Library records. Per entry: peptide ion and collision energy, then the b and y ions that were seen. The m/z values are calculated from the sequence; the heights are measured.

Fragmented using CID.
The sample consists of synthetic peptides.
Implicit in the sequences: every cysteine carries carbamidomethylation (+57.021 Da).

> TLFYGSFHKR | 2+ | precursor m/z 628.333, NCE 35
Mz 175.119 Int 1 = y(1);
Mz 215.139 Int 85 = b(2);
Mz 303.214 Int 32 = y(2);
Mz 337.690 Int 6 = y(5)^2+;
Mz 362.207 Int 90 = b(3);
Mz 366.201 Int 26 = y(6)^2+;
Mz 440.273 Int 67 = y(3);
Mz 447.733 Int 161 = y(7)^2+;
Mz 477.229 Int 2 = b(8)^2+;
Mz 521.267 Int 999 = y(8)^2+;
Mz 525.271 Int 24 = b(4);
Mz 541.277 Int 12 = b(9)^2+;
Mz 577.809 Int 86 = y(9)^2+;
Mz 582.292 Int 44 = b(5);
Mz 587.341 Int 75 = y(4);
Mz 669.324 Int 8 = b(6);
Mz 674.373 Int 76 = y(5);
Mz 731.395 Int 393 = y(6);
Mz 816.393 Int 12 = b(7);
Mz 894.458 Int 327 = y(7);
Mz 953.452 Int 32 = b(8);
Mz 1041.526 Int 233 = y(8);
Mz 1081.547 Int 85 = b(9);
Mz 1154.611 Int 2 = y(9)

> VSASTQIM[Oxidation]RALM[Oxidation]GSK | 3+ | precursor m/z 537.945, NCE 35
Mz 187.108 Int 65 = b(2);
Mz 219.604 Int 3 = y(4)^2+;
Mz 234.145 Int 3 = y(2);
Mz 258.145 Int 8 = b(3);
Mz 276.147 Int 8 = y(5)^2+;
Mz 291.166 Int 1 = y(3);
Mz 345.177 Int 22 = b(4);
Mz 389.716 Int 26 = y(7)^2+;
Mz 438.202 Int 7 = y(4);
Mz 446.225 Int 8 = b(5);
Mz 463.233 Int 143 = y(8)^2+;
Mz 495.755 Int 14 = b(9)^2+;
Mz 519.775 Int 519 = y(9)^2+;
Mz 551.286 Int 7 = y(5);
Mz 574.283 Int 20 = b(6);
Mz 583.805 Int 38 = y(10)^2+;
Mz 622.323 Int 6 = y(6);
Mz 634.328 Int 178 = y(11)^2+;
Mz 661.334 Int 17 = b(12)^2+;
Mz 677.844 Int 294 = y(12)^2+;
Mz 687.367 Int 15 = b(7);
Mz 713.363 Int 999 = y(13)^2+;
Mz 733.361 Int 15 = b(14)^2+;
Mz 756.879 Int 601 = y(14)^2+;
Mz 778.424 Int 9 = y(7);
Mz 834.403 Int 10 = b(8);
Mz 925.459 Int 108 = y(8);
Mz 1038.543 Int 13 = y(9)

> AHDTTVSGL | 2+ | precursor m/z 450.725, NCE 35
Mz 132.102 Int 77 = y(1);
Mz 189.123 Int 283 = y(2);
Mz 209.103 Int 9 = b(2);
Mz 213.093 Int 7 = b(4)^2+;
Mz 276.155 Int 762 = y(3);
Mz 313.151 Int 2 = b(6)^2+;
Mz 324.130 Int 5 = b(3);
Mz 356.667 Int 6 = b(7)^2+;
Mz 375.224 Int 72 = y(4);
Mz 385.177 Int 296 = b(8)^2+;
Mz 425.178 Int 71 = b(4);
Mz 476.271 Int 85 = y(5);
Mz 526.226 Int 68 = b(5);
Mz 577.319 Int 11 = y(6);
Mz 625.294 Int 999 = b(6);
Mz 692.346 Int 11 = y(7);
Mz 712.326 Int 486 = b(7);
Mz 769.348 Int 403 = b(8)

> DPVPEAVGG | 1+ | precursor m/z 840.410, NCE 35
Mz 303.166 Int 5 = y(4);
Mz 312.155 Int 15 = b(3);
Mz 409.208 Int 4 = b(4);
Mz 432.209 Int 1 = y(5);
Mz 529.262 Int 831 = y(6);
Mz 538.251 Int 30 = b(5);
Mz 609.288 Int 194 = b(6);
Mz 628.330 Int 75 = y(7);
Mz 708.356 Int 999 = b(7);
Mz 725.383 Int 19 = y(8);
Mz 765.378 Int 208 = b(8)

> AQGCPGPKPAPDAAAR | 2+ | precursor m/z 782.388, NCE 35
Mz 246.156 Int 12 = y(2);
Mz 257.124 Int 18 = b(3);
Mz 317.193 Int 11 = y(3);
Mz 384.704 Int 5 = y(8)^2+;
Mz 388.230 Int 474 = y(4);
Mz 398.692 Int 5 = b(8)^2+;
Mz 417.155 Int 43 = b(4);
Mz 448.751 Int 4 = y(9)^2+;
Mz 482.737 Int 4 = b(10)^2+;
Mz 497.277 Int 20 = y(10)^2+;
Mz 503.257 Int 6 = y(5);
Mz 514.208 Int 5 = b(5);
Mz 525.788 Int 38 = y(11)^2+;
Mz 531.263 Int 4 = b(11)^2+;
Mz 571.229 Int 23 = b(6);
Mz 574.315 Int 904 = y(12)^2+;
Mz 588.777 Int 2 = b(12)^2+;
Mz 600.310 Int 197 = y(6);
Mz 624.296 Int 2 = b(13)^2+;
Mz 654.330 Int 116 = y(13)^2+;
Mz 659.814 Int 5 = b(14)^2+;
Mz 668.282 Int 15 = b(7);
Mz 671.347 Int 49 = y(7);
Mz 682.841 Int 403 = y(14)^2+;
Mz 695.333 Int 11 = b(15)^2+;
Mz 746.870 Int 68 = y(15)^2+;
Mz 768.400 Int 999 = y(8);
Mz 796.377 Int 67 = b(8);
Mz 893.430 Int 12 = b(9);
Mz 896.495 Int 40 = y(9);
Mz 964.467 Int 79 = b(10);
Mz 993.548 Int 229 = y(10);
Mz 1050.569 Int 97 = y(11);
Mz 1061.520 Int 4 = b(11);
Mz 1147.622 Int 656 = y(12);
Mz 1176.547 Int 543 = b(12);
Mz 1247.584 Int 15 = b(13);
Mz 1307.652 Int 12 = y(13);
Mz 1318.621 Int 13 = b(14);
Mz 1364.674 Int 61 = y(14);
Mz 1389.658 Int 68 = b(15)

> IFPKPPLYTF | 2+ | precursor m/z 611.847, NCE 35
Mz 261.160 Int 204 = b(2);
Mz 267.134 Int 51 = y(2);
Mz 358.213 Int 3 = b(3);
Mz 430.197 Int 11 = y(3);
Mz 433.245 Int 1 = y(7)^2+;
Mz 478.784 Int 4 = b(8)^2+;
Mz 481.771 Int 999 = y(8)^2+;
Mz 486.307 Int 9 = b(4);
Mz 529.308 Int 109 = b(9)^2+;
Mz 543.281 Int 1 = y(4);
Mz 555.305 Int 34 = y(9)^2+;
Mz 583.360 Int 4 = b(5);
Mz 640.334 Int 1 = y(5);
Mz 680.413 Int 1 = b(6);
Mz 737.387 Int 77 = y(6);
Mz 793.497 Int 17 = b(7);
Mz 865.482 Int 7 = y(7);
Mz 956.560 Int 81 = b(8);
Mz 962.535 Int 596 = y(8);
Mz 1057.608 Int 16 = b(9);
Mz 1109.603 Int 1 = y(9)

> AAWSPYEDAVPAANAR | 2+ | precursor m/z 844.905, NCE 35
Mz 246.156 Int 3 = y(2);
Mz 329.161 Int 11 = b(3);
Mz 360.199 Int 23 = y(3);
Mz 385.219 Int 1 = y(8)^2+;
Mz 416.193 Int 54 = b(4);
Mz 431.236 Int 17 = y(4);
Mz 502.273 Int 12 = y(5);
Mz 507.254 Int 1 = y(10)^2+;
Mz 513.246 Int 5 = b(5);
Mz 588.786 Int 1 = y(11)^2+;
Mz 599.326 Int 999 = y(6);
Mz 676.309 Int 18 = b(6);
Mz 680.828 Int 79 = y(13)^2+;
Mz 698.394 Int 90 = y(7);
Mz 769.432 Int 52 = y(8);
Mz 773.868 Int 93 = y(14)^2+;
Mz 805.352 Int 31 = b(7);
Mz 809.386 Int 4 = y(15)^2+;
Mz 884.458 Int 77 = y(9);
Mz 920.378 Int 25 = b(8);
Mz 991.416 Int 62 = b(9);
Mz 1013.501 Int 41 = y(10);
Mz 1090.484 Int 560 = b(10);
Mz 1176.564 Int 22 = y(11);
Mz 1187.537 Int 7 = b(11);
Mz 1258.574 Int 12 = b(12);
Mz 1273.617 Int 267 = y(12);
Mz 1329.611 Int 24 = b(13);
Mz 1360.649 Int 54 = y(13);
Mz 1443.654 Int 7 = b(14);
Mz 1514.691 Int 6 = b(15);
Mz 1546.729 Int 1 = y(14)

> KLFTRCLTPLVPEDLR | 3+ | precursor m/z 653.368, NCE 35
Mz 195.131 Int 2 = b(3)^2+;
Mz 242.186 Int 20 = b(2);
Mz 288.203 Int 483 = y(2);
Mz 315.166 Int 79 = y(5)^2+;
Mz 364.701 Int 23 = y(6)^2+;
Mz 389.255 Int 8 = b(3);
Mz 403.230 Int 28 = y(3);
Mz 421.243 Int 8 = y(7)^2+;
Mz 460.263 Int 31 = b(7)^2+;
Mz 469.769 Int 186 = y(8)^2+;
Mz 490.302 Int 10 = b(4);
Mz 510.787 Int 379 = b(8)^2+;
Mz 520.293 Int 37 = y(9)^2+;
Mz 532.273 Int 69 = y(4);
Mz 559.313 Int 24 = b(9)^2+;
Mz 576.835 Int 24 = y(10)^2+;
Mz 615.855 Int 308 = b(10)^2+;
Mz 629.325 Int 792 = y(5);
Mz 646.404 Int 42 = b(5);
Mz 656.850 Int 20 = y(11)^2+;
Mz 665.389 Int 556 = b(11)^2+;
Mz 713.916 Int 42 = b(12)^2+;
Mz 728.394 Int 175 = y(6);
Mz 734.901 Int 18 = y(12)^2+;
Mz 778.437 Int 37 = b(13)^2+;
Mz 785.424 Int 60 = y(13)^2+;
Mz 806.434 Int 41 = b(6);
Mz 835.950 Int 999 = b(14)^2+;
Mz 841.478 Int 60 = y(7);
Mz 858.959 Int 368 = y(14)^2+;
Mz 892.492 Int 51 = b(15)^2+;
Mz 915.501 Int 560 = y(15)^2+;
Mz 919.518 Int 38 = b(7);
Mz 938.531 Int 357 = y(8);
Mz 1020.566 Int 165 = b(8);
Mz 1039.578 Int 31 = y(9);
Mz 1117.619 Int 3 = b(9);
Mz 1230.703 Int 14 = b(10);
Mz 1329.771 Int 50 = b(11)

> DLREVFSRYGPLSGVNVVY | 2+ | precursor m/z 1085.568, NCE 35
Mz 380.218 Int 1 = y(3);
Mz 385.219 Int 6 = b(3);
Mz 494.261 Int 2 = y(4);
Mz 514.262 Int 6 = b(4);
Mz 593.329 Int 1 = y(5);
Mz 612.312 Int 1 = b(10)^2+;
Mz 613.330 Int 5 = b(5);
Mz 650.351 Int 5 = y(6);
Mz 662.356 Int 2 = y(12)^2+;
Mz 717.380 Int 3 = b(12)^2+;
Mz 737.383 Int 5 = y(7);
Mz 760.399 Int 18 = b(6);
Mz 760.896 Int 18 = b(13)^2+;
Mz 779.407 Int 3 = y(14)^2+;
Mz 789.407 Int 16 = b(14)^2+;
Mz 828.941 Int 4 = y(15)^2+;
Mz 838.941 Int 23 = b(15)^2+;
Mz 847.431 Int 18 = b(7);
Mz 850.467 Int 2 = y(8);
Mz 893.462 Int 4 = y(16)^2+;
Mz 895.963 Int 37 = b(16)^2+;
Mz 945.497 Int 43 = b(17)^2+;
Mz 947.520 Int 13 = y(9);
Mz 971.513 Int 32 = y(17)^2+;
Mz 995.031 Int 71 = b(18)^2+;
Mz 1004.541 Int 38 = y(10);
Mz 1028.055 Int 999 = y(18)^2+;
Mz 1166.595 Int 5 = b(9);
Mz 1167.604 Int 9 = y(11);
Mz 1223.617 Int 6 = b(10);
Mz 1320.670 Int 1 = b(11);
Mz 1323.706 Int 7 = y(12);
Mz 1410.738 Int 14 = y(13);
Mz 1433.754 Int 3 = b(12);
Mz 1520.786 Int 1 = b(13);
Mz 1557.806 Int 10 = y(14);
Mz 1577.807 Int 1 = b(14);
Mz 1656.874 Int 13 = y(15);
Mz 1785.917 Int 15 = y(16);
Mz 1790.918 Int 1 = b(16);
Mz 1889.987 Int 1 = b(17)